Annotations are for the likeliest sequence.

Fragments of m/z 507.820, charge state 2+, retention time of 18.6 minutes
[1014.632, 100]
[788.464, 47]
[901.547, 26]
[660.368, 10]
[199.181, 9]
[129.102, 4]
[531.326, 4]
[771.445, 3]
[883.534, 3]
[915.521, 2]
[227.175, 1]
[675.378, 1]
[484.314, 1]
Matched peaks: {"y4+": 531.33, "y5+": 660.37, "y6+": 788.46, "y7+": 901.55, "b2+": 227.18, "b4+": 484.31, "b7+": 883.53, "a2+": 199.18, "prec+": 1014.63}
Call: IIKEKRDL
Estimated confidence: confident
Modifications: none; Chemical formula: C45H83N13O13; Calculated mass: 1013.6233 Da; Bond coverage: 5 of 7; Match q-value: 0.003; Organism: Homo sapiens; Residues the ladder does not order: K5-D7

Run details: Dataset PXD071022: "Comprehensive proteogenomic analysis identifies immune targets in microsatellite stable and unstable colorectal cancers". The biological source of the sample is Homo sapiens. Experimental condition: material: primary tumor tissue (colon); clinical group: colorectal signet ring cell carcinoma; extract: HLA class I peptides (W6/32 immunoprecipitation). There was no protease digestion in this experiment. Spectra were acquired on Orbitrap Ascend.